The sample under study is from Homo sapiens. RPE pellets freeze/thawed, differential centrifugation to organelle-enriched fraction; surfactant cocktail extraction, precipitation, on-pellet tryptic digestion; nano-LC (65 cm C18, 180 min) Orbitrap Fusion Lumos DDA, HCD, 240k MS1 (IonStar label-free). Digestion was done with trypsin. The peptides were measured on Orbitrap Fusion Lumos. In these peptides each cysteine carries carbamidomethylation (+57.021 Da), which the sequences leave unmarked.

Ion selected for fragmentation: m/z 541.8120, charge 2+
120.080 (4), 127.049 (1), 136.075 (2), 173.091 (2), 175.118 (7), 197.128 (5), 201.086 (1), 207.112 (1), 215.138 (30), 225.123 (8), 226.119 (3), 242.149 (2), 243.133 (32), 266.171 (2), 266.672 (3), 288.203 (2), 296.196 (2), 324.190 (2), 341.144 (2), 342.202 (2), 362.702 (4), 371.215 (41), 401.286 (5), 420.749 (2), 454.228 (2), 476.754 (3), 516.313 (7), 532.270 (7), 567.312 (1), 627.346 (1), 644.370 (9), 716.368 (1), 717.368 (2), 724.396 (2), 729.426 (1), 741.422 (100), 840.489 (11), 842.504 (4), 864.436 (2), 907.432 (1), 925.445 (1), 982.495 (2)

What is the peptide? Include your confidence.
ELVPQDLIR
Estimated probability: 99%
Lower-ranked matches: none close

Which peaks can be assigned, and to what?
175.118 = y1; 288.203 = y2; 401.286 = y3; 516.313 = y4; 644.370 = y5; 741.422 = y6; 371.215 = y6++; 840.489 = y7; 420.749 = y7++; 243.133 = b2; 342.202 = b3; 567.312 = b5; 627.346 = y5-NH3; 724.396 = y6-NH3; 362.702 = y6-NH3++; 225.123 = b2-H2O; 324.190 = b3-H2O; 215.138 = a2; 197.128 = VP internal; 226.119 = PQ internal; 341.144 = PQD internal; 454.228 = PQDL internal

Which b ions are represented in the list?
b2, b3 and b5.

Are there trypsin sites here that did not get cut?
No, none.

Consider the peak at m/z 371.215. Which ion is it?
The peak at m/z 371.215 belongs to y6++, i.e. the last 6 residues (PQDLIR), charge 2+.

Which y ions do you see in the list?
y1, y2, y3, y4, y5, y6 and y7.